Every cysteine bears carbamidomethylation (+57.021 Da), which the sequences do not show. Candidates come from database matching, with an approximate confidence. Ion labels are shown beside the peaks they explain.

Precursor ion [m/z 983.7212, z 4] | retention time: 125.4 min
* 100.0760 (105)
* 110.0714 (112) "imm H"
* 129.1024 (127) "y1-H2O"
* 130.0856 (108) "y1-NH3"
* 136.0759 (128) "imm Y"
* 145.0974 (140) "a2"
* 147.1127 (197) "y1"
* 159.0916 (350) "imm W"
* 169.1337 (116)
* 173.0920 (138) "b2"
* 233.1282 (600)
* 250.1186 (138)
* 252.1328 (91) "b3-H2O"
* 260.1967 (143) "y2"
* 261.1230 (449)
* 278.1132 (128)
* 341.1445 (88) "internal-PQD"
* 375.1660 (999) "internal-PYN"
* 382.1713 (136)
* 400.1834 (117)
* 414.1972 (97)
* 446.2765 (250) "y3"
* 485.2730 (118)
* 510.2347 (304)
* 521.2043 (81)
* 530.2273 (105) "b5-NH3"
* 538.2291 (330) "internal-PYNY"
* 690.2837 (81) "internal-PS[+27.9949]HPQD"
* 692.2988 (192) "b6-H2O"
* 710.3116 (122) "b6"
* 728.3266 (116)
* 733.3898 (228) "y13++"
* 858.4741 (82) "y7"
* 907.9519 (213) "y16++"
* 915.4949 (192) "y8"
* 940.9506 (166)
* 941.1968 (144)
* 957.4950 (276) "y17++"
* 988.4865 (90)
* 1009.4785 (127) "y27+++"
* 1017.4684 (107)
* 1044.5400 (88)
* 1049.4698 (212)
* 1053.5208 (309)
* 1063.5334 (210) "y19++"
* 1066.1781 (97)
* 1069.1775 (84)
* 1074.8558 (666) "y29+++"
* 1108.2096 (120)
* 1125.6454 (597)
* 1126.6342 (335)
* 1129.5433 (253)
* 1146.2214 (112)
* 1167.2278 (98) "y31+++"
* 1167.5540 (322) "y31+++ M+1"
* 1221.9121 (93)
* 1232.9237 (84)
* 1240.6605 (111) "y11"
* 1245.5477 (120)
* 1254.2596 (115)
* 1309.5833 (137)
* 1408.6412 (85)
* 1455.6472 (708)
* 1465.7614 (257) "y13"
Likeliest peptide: ATPYNYPVPVRDDGNM[+15.9949]PDVPS[+27.9949]HPQDPLGPSLDWLK
Conf.: 0.30
Close rivals: none of these, probability 0.70
Measured neutral mass: 3930.856 Da

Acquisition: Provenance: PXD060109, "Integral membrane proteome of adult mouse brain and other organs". The biological source of the sample is Mus musculus. Experimental condition: genotype: wild type; material: heart; extract: integral membrane fraction (carbonate-extracted); time: adult. Proteolysis: trypsin.